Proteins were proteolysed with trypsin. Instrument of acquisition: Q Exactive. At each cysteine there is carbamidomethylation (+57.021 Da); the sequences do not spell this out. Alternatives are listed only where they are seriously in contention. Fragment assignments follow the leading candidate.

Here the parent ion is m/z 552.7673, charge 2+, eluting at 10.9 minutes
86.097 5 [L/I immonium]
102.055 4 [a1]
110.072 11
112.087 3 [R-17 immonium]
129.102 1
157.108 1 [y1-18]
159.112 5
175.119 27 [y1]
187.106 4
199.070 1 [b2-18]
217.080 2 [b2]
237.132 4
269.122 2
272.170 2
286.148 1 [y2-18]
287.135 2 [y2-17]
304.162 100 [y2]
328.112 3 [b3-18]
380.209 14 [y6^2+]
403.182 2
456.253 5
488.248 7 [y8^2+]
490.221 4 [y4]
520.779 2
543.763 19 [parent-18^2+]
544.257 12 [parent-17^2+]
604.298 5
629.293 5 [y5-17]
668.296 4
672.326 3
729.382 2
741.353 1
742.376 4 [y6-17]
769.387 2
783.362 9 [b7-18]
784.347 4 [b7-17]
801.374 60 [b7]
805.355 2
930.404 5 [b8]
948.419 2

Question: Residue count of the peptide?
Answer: The peptide has 9 residues.

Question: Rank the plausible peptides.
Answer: ESELRADER
Match probability: 99%